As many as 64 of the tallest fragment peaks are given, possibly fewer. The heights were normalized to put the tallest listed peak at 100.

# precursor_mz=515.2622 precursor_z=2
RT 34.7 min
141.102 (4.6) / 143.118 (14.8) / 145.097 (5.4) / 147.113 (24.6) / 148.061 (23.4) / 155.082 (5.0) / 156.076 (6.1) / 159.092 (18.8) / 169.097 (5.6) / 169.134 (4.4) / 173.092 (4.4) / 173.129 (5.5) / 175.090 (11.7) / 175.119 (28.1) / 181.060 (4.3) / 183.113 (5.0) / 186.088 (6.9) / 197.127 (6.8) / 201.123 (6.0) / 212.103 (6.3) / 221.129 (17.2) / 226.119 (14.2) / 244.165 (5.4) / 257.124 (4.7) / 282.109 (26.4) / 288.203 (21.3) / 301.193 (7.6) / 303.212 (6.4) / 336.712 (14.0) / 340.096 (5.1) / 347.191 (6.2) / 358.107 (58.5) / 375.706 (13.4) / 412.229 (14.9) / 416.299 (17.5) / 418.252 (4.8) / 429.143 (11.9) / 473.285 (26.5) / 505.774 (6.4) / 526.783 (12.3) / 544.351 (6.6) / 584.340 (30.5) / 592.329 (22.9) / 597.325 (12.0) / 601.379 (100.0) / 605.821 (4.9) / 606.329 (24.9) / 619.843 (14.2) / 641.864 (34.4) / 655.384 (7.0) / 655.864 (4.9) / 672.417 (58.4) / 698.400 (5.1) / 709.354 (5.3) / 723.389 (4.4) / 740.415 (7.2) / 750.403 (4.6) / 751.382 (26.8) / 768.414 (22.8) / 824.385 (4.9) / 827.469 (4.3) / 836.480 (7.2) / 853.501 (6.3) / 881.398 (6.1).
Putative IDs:
- (pyro)-QDMAGQLRK [99%]
Mods: cyclisation to pyroglutamate on the N-terminus
Elemental formula: C42H72N14O14S
Calculated monoisotopic mass: 1028.5073 Da
Precursor error: +2.5 ppm
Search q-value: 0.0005
Source protein: Keratin, type II cytoskeletal 7 (KRT7, A0A5F5Q155)
Residues whose order the peaks leave open: Q1-M3, G5-Q6
Peak labels:
y1: 147.11
AGQ internal: 257.12
y5^2+: 301.19
y2: 303.21
y6^2+: 336.71
b3-H2O: 340.10
b3: 358.11
y3: 416.30
b4: 429.14
y5: 601.38
y6-NH3: 655.38
y6: 672.42

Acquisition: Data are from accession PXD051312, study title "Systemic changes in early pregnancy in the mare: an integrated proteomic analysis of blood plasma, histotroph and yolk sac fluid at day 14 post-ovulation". Sample organism: Equus caballus. The protease here was trypsin. Fragmentation technique: HCD.